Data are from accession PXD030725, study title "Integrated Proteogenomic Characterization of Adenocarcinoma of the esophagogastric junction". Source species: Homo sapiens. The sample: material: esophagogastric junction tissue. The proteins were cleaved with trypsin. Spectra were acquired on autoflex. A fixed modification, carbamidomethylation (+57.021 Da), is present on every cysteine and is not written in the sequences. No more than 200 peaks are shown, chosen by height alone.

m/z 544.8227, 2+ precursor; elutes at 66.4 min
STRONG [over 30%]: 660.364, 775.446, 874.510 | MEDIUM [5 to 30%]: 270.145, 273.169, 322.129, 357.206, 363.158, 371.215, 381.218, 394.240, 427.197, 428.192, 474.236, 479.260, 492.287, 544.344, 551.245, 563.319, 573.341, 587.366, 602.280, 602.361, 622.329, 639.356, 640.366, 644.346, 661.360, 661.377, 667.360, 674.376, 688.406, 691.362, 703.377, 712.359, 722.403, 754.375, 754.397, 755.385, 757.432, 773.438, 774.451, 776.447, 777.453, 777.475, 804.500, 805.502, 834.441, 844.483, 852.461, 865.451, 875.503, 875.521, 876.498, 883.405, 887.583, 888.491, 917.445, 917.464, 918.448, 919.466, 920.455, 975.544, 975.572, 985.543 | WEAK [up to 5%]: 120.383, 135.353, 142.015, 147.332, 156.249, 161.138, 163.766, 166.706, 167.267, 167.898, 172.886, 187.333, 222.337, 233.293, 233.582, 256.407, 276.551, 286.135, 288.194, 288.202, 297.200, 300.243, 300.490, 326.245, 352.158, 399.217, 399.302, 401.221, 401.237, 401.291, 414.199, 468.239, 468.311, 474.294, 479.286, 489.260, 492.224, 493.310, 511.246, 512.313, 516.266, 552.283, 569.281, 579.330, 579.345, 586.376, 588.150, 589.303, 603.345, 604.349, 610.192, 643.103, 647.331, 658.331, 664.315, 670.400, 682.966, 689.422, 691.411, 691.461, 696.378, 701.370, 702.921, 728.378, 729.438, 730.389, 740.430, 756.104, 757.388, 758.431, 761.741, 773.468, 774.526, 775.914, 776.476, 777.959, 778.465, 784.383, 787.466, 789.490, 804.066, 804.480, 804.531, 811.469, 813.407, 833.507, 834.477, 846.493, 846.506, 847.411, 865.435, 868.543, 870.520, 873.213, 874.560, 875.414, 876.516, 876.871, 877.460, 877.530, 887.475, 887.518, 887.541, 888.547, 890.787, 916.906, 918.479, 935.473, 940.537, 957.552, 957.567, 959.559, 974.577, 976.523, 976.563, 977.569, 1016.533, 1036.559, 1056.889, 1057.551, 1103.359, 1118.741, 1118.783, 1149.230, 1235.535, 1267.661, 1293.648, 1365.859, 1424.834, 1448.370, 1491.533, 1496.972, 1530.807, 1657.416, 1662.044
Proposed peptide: LTVSTWLLR
Confidence: 99%
Alternative assignments: nothing close
Modifications: none; Molecular formula: C51H85N13O13; Intensity explained: 26%; Bond coverage: 7 of 8; Species: Homo sapiens; Neutral mass: 1087.631 Da; Order not shown by the fragments: L8-R9
What each peak is: 288.20 is y2, 401.24 is b4, 401.29 is y3, 474.24 is internal-VSTW, 479.29 is y8-H2O^2+, 587.37 is y4, 670.40 is y5-H2O, 688.41 is y5, 757.43 is y6-H2O, 758.43 is y6-H2O isotope, 775.45 is y6, 776.45 is y6 isotope, 777.45 is y6 2nd isotope, 874.51 is y7, 957.57 is y8-H2O, 975.57 is y8